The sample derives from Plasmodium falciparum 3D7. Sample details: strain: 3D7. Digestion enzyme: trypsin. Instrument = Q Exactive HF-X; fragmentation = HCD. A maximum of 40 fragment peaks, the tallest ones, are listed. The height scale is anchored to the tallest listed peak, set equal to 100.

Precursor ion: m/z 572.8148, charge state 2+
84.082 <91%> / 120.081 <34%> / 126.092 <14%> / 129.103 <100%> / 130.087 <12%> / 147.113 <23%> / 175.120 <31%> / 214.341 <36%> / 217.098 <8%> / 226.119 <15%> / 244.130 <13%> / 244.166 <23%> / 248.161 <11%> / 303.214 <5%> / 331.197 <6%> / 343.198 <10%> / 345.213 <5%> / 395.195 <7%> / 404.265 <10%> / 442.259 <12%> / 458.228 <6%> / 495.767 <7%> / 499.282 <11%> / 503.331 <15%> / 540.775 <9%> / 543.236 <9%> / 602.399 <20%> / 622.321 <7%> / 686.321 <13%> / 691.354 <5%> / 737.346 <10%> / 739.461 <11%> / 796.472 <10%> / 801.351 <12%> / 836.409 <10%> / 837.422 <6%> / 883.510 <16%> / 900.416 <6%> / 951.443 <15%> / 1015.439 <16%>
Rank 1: FNSGHVVTKR
Certainty: 99%
Modified residues: none; Elemental formula: C50H81N17O14; Theoretical neutral mass: 1143.6149 Da; Precursor error: +0.1 ppm; Matched intensity: 40%; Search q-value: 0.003; Source protein: 60S ribosomal protein L36 (PF3D7_1109900, Q8I713); Protein positions: 17-26; Species: Plasmodium falciparum; Order not fixed by the main ion series: none
Annotation:
ion	m/z
y1	175.120
y2	303.214
y3	404.265
y4	503.331
y5	602.399
y6	739.461
y7	796.472
y8	883.510
y8 2+	442.259
y9 2+	499.282
b5	543.236
imm(K-NH3)	84.082
imm(F)	120.081